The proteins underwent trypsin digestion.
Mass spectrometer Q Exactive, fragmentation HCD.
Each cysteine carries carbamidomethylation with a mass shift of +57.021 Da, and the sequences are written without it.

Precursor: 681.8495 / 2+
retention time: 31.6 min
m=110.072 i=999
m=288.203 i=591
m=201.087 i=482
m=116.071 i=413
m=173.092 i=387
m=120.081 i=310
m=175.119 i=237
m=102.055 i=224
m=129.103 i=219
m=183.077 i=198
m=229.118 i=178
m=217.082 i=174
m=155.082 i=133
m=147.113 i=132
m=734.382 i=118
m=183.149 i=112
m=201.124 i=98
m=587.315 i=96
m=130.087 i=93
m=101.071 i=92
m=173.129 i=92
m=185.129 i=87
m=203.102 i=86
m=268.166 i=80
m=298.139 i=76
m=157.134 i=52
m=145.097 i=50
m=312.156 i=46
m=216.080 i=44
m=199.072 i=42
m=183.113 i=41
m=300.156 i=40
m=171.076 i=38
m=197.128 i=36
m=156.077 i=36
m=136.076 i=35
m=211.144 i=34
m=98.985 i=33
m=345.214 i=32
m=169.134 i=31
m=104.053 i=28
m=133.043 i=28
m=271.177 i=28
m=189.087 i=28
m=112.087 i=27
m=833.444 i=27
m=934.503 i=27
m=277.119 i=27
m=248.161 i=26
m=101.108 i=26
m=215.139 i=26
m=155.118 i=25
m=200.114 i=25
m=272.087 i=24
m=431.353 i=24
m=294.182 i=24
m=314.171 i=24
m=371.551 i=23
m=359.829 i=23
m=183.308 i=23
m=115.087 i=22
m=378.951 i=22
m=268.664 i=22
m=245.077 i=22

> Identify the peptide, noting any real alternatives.
EAIDTVFPSN[Deamidated]IR
ID confidence: 99%

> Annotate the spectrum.
288.203 (y(2)+), 201.087 (b(2)+), 173.092 (a(2)+), 120.081 (imm. F), 175.119 (y(1)+), 102.055 (a(1)+), 183.077 (b(2)-H2O+), 734.382 (y(6)+), 587.315 (y(5)+), 300.156 (internal AID), 271.177 (y(2)-NH3+), 112.087 (imm. R-NH3), 833.444 (y(7)+), 934.503 (y(8)+), 314.171 (b(3)+)

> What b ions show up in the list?
b2 and b3.